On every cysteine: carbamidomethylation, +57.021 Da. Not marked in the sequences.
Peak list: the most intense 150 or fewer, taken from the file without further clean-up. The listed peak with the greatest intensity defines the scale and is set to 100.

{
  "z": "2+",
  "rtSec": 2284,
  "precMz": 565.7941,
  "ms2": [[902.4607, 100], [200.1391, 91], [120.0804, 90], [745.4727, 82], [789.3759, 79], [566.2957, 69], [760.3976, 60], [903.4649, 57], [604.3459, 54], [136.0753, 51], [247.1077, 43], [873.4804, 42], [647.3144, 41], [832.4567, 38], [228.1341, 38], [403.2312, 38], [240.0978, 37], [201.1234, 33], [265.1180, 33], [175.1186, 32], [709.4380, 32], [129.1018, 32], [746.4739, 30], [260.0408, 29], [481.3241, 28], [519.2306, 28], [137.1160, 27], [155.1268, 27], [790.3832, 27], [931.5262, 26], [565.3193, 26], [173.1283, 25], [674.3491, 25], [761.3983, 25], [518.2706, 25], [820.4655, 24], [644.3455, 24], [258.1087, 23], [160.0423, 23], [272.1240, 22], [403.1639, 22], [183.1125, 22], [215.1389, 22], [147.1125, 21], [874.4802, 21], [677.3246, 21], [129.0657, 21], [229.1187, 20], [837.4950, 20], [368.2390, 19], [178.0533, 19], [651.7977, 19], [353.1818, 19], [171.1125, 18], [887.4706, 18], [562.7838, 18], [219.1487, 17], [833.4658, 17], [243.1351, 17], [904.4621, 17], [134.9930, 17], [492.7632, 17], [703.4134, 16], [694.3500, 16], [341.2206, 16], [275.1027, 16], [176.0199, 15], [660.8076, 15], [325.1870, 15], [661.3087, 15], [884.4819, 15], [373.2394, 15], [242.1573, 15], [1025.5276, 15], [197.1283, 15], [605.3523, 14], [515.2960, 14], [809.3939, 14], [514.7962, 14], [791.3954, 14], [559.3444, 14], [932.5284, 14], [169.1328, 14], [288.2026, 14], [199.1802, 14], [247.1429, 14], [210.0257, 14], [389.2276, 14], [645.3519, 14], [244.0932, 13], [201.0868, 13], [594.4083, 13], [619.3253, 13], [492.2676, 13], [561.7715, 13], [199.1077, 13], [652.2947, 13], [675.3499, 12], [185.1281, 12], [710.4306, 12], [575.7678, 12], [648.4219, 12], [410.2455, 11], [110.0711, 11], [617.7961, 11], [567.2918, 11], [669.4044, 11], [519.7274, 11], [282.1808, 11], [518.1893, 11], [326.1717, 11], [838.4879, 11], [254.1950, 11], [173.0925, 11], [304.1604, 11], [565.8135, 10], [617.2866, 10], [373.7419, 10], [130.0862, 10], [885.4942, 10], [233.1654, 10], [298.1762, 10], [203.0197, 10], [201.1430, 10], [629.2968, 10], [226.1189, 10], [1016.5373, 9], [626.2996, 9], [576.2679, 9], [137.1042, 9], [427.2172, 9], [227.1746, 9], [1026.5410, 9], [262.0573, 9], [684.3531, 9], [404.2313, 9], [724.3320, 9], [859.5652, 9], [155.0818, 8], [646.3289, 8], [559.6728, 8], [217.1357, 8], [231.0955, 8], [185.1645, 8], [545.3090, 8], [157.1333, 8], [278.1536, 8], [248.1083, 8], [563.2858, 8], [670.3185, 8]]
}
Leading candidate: EQILEEFSK(+8.01)
ID confidence: 99%
Runners-up: none found
Modifications: a heavy SILAC label on K9
Calculated mass: 1129.5747 Da
Share of listed intensity explained: 16%
Backbone bonds with an ion: 7 of 8
Protein match: Heterogeneous nuclear ribonucleoprotein Q (SYNCRIP, O60506)
Residues: 257-265
Taxon: Homo sapiens
Measured neutral mass: 1129.574 Da
Stretches of unproven order: E1-Q2
Annotated peaks: 120.0804 Imm-F, 760.3976 y6, 873.4804 y7, 647.3144 y5, 240.0978 b2-H2O, 137.1160 y1-H2O, 155.1268 y1, 761.3983 y6 isotope, 518.2706 y4, 258.1087 b2, 874.4802 y7 isotope, 353.1818 b3-H2O, 492.7632 y8-NH3++, 242.1573 y2, 389.2276 y3, 492.2676 y8-H2O++, 629.2968 y5-H2O

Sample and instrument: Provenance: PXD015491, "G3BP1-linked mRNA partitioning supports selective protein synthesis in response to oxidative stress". Species of origin: Homo sapiens. Digest: trypsin. The fragmentation method was HCD, and the measurements were made on Orbitrap Fusion Lumos.